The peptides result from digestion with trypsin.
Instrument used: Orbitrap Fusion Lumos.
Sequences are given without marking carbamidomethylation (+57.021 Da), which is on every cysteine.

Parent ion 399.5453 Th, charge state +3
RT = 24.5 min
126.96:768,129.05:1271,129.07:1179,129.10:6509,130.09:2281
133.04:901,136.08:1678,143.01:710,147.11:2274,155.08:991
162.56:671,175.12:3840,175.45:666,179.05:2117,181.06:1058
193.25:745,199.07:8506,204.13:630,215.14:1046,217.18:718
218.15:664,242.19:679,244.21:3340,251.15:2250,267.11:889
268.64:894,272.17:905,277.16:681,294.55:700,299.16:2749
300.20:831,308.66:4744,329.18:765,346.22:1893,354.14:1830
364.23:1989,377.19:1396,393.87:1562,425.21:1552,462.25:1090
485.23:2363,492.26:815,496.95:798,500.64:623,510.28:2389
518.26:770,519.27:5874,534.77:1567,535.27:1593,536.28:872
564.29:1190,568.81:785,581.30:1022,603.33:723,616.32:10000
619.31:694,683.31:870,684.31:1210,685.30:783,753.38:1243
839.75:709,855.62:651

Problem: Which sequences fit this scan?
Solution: KVSEHPGWTR
Confidence in the match: 99%
Competing matches: -

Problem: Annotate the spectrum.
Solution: 175.12 = y(1), 308.66 = y(5)²⁺, 354.14 = internal SEH, 377.19 = y(6)²⁺, 393.87 = prec-NH3³⁺, 462.25 = y(3), 485.23 = y(8)²⁺, 519.27 = y(4), 534.77 = y(9)²⁺, 535.27 = y(9)²⁺ M+1, 581.30 = b(5), 616.32 = y(5), 753.38 = y(6)

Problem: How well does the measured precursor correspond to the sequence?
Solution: The m/z should be 399.5439 in theory, so the error is +3.6 ppm.

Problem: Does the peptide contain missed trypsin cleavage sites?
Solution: 1: after K1.

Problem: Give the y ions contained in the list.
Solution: y1, y3, y4, y5, y6, y8 and y9.

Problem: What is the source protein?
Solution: Acetyltransferase, putative (EHI_143110, C4MAJ4), residues 185 to 194; the same sequence is also encoded elsewhere (other genes: 1).